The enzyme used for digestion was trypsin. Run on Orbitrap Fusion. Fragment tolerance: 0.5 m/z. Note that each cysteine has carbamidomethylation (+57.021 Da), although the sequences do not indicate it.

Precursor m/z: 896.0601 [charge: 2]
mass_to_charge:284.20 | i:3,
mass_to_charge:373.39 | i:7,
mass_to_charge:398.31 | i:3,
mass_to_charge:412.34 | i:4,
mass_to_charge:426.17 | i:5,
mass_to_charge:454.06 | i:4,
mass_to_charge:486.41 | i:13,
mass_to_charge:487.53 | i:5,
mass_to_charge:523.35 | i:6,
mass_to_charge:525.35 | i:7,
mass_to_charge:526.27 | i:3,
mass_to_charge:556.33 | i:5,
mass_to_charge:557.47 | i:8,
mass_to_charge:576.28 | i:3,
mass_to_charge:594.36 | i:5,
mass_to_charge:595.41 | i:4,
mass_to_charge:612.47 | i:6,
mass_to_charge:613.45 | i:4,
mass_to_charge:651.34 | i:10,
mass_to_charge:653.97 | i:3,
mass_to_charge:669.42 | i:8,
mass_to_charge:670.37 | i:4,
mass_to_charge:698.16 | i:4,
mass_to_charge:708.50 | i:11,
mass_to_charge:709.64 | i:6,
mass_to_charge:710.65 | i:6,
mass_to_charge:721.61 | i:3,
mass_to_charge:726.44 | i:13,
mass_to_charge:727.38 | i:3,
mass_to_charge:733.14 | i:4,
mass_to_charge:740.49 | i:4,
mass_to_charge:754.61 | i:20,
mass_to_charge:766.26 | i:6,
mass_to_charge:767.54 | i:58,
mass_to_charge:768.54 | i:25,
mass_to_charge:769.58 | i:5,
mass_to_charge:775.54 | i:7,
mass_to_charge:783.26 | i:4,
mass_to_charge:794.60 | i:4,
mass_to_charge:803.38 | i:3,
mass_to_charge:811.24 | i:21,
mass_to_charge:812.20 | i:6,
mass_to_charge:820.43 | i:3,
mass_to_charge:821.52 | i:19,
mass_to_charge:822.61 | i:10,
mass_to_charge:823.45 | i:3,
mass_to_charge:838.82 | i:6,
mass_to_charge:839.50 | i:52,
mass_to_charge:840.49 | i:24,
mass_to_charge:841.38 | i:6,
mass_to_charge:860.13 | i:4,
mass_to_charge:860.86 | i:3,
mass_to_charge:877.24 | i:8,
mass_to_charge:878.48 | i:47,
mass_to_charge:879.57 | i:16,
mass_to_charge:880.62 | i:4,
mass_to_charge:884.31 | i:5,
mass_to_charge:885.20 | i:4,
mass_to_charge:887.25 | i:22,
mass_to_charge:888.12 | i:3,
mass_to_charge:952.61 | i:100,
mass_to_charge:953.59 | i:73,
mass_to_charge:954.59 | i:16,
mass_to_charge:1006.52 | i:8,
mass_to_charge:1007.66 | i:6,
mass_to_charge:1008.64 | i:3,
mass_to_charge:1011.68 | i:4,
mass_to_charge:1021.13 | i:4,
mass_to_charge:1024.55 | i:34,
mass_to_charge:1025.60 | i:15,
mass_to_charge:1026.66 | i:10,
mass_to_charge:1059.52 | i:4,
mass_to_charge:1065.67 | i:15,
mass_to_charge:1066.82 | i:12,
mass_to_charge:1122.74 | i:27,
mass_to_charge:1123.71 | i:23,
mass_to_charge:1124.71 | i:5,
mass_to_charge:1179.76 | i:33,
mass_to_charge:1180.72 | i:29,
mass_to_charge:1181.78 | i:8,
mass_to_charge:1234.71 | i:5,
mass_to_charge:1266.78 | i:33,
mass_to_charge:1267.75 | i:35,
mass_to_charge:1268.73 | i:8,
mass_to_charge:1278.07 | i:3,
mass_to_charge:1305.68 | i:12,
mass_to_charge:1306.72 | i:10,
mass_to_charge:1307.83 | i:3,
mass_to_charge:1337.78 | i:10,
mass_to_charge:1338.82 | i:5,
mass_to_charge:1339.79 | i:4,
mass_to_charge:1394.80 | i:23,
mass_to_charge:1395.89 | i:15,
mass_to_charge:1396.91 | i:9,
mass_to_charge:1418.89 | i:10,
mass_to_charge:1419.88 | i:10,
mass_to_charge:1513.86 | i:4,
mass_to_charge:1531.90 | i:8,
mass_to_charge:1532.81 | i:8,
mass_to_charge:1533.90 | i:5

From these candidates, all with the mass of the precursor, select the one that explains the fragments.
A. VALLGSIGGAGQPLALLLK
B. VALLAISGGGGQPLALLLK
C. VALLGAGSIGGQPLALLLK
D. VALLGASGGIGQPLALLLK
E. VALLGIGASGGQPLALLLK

D, that is, VALLGASGGIGQPLALLLK. The matched b and y ions number 22 for A, 19 for B, 23 for C, 27 for D and 21 for E.

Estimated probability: 0.99
Ions assigned: 284.20 b3; 373.39 y3; 486.41 y4; 487.53 y4 isotope; 525.35 b6; 526.27 b6 isotope; 557.47 y5; 594.36 b7-18; 612.47 b7; 651.34 b8-18; 669.42 b8; 708.50 b9-18; 709.64 b9-18 isotope; 726.44 b9; 727.38 b9 isotope; 754.61 y16^2+; 767.54 y7; 768.54 y7 isotope; 811.24 y17^2+; 821.52 b10-18; 822.61 b10-18 isotope; 839.50 b10; 840.49 b10 isotope; 878.48 b11-18; 879.57 b11-18 isotope; 887.25 precursor-18^2+; 952.61 y9; 953.59 y9 isotope; 1006.52 b12-18; 1024.55 b12; 1025.60 b12 isotope; 1065.67 y10; 1066.82 y10 isotope; 1122.74 y11; 1123.71 y11 isotope; 1179.76 y12; 1180.72 y12 isotope; 1234.71 b14; 1266.78 y13; 1305.68 b15; 1306.72 b15 isotope; 1337.78 y14; 1338.82 y14 isotope; 1394.80 y15; 1395.89 y15 isotope; 1418.89 b16; 1419.88 b16 isotope; 1513.86 b17-18; 1531.90 b17; 1532.81 b17 isotope